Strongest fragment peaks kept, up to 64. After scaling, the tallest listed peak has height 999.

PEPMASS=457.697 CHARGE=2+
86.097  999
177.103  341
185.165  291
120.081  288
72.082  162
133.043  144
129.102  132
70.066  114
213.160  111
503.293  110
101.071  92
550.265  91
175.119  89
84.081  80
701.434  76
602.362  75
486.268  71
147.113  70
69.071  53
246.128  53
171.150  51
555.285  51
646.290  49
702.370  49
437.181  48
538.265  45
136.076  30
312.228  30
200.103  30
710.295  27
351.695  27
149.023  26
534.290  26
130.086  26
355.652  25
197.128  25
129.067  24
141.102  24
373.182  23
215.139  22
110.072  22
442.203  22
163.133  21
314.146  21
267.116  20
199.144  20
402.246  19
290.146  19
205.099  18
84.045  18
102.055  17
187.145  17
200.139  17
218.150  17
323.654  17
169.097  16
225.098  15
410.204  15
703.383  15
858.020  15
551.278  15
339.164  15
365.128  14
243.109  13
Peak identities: 175.12 [y1 +R]; 290.15 [y2 +D]; 437.18 [y3 +M(+15.99)]; 550.27 [y4 +L]; 710.30 [y5 +C(+57.02)]; 355.65 [y5^2+]; 205.10 [b2 +GF]; 365.13 [b3 +C(+57.02)]; 373.18 [y3-64]; 486.27 [y4-64]; 323.65 [y5-64^2+]; 177.10 [a2]; 86.10 [immonium L/I]; 120.08 [immonium F]; 133.04 [immonium C(cam)]
Peptide matches: {"GFC(+57.02)LM(+15.99)DR": "99%"}
Mods: carbamidomethylation on C3 and oxidation on M5 | Calculated mass: 913.3786 Da | Matched intensity: 49% | Neutral mass: 913.379 Da | Residues whose order the peaks leave open: G1-F2

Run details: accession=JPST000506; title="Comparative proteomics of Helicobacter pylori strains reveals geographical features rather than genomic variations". The sample: organism: Helicobacter pylori. Digestion was done with trypsin.